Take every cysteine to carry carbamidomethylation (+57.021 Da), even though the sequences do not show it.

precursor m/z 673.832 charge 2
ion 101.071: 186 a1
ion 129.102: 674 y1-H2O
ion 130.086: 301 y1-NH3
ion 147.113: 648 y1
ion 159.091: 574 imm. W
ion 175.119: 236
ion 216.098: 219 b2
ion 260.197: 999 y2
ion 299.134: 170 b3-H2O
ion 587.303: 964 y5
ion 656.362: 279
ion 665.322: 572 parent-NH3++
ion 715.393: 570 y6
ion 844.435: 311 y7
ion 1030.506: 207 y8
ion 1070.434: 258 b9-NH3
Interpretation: QSTWEKPDDLK (99%)
Formula: C59H91N15O21
Calculated monoisotopic mass: 1345.6514 Da
Matched intensity: 93%
Protein: Pre-mRNA-processing factor 40 homolog A (PRPF40A, O75400)
Organism: Homo sapiens
Measured neutral mass: 1345.649 Da
Order not shown by the fragments: Q1-S2, P7-D9

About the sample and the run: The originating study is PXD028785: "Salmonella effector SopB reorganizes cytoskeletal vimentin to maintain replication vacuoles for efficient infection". The sample under study is from Homo sapiens. Sample details: material: cell lysate; extract: anti-vimentin immunoprecipitation. Proteolysis was carried out with trypsin. The measurements used Q Exactive HF as the mass spectrometer and HCD for fragmentation.